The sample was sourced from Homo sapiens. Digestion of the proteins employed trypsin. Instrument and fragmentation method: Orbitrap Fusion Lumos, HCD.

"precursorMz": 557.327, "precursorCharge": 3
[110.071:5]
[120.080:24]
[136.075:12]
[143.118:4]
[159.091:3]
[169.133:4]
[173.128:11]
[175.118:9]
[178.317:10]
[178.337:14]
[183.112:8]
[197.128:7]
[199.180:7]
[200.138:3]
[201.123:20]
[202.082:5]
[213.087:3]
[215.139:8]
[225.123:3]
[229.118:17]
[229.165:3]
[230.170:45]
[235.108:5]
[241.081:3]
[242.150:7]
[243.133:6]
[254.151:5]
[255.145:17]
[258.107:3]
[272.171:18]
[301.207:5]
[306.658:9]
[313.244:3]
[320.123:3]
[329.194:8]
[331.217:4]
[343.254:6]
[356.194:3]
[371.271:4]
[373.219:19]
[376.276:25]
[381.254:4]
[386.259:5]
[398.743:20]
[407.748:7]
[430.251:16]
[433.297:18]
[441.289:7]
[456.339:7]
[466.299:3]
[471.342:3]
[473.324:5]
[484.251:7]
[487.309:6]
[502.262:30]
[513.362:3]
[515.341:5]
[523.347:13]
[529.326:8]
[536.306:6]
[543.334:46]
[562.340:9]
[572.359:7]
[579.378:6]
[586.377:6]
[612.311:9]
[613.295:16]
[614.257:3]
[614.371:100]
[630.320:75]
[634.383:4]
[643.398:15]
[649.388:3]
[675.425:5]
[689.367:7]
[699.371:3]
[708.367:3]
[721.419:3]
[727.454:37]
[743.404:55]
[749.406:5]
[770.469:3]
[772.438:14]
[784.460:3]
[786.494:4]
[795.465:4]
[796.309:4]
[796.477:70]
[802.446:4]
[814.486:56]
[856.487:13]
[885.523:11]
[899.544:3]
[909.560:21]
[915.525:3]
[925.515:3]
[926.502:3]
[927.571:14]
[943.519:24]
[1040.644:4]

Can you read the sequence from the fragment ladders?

Since the precursor at m/z 557.327 has charge 3+, its neutral mass is 1668.959 Da.

y ladder from the C-terminus, baseline water + proton = 19.018:
y1 175.118: +156.100 = R
y2 272.171: +97.053 = P
y3 373.219: +101.048 = T
y4 502.262: +129.043 = E
y5 630.320: +128.058 = Q
y6 743.404: +113.084 = L/I
y7 856.487: +113.083 = L/I
y8 943.519: +87.032 = S
How far from the last y ion to MH+? 726.45 = a gap that this step does not resolve

Stepping through the b ions from the N-terminus, beginning from a proton (1.007):
b1 301.207: +300.200 = A with the terminal +229.16
b2 430.251: +129.044 = E
b3 543.334: +113.083 = L/I
b4 614.371: +71.037 = A
b5 727.454: +113.083 = L/I
b6 814.486: +87.032 = S
b7 927.571: +113.085 = L/I

The peptide in the match is [TMT6plex]-AELALSLLQETPR, at 1668.961 Da by calculation. Note that the steps do not separate L from I.

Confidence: 99%
Peak annotations: b4 = 614.371; y5 = 630.320; b6-H2O = 796.477; b6 = 814.486; y6 = 743.404; b3 = 543.334; cleaved tag = 230.170; b5 = 727.454; y4 = 502.262; y8 = 943.519; b7-H2O = 909.560; LS internal = 201.123; y3 = 373.219; y2 = 272.171; y2-NH3 = 255.145; y5-NH3 = 613.295; b2 = 430.251; b7 = 927.571; y7 = 856.487; LS-CO internal = 173.128; y1 = 175.118; y5-H2O = 612.311; y5-H2O^2+ = 306.658; EL-CO internal = 215.139; LS-H2O internal = 183.112; y4-H2O = 484.251; LQ internal = 242.150; EL internal = 243.133; a4 = 586.377; b1 = 301.207; a3 = 515.341; a6 = 786.494; y3-NH3 = 356.194; y8-H2O = 925.515; QE internal = 258.107; y8-NH3 = 926.502; EL-H2O internal = 225.123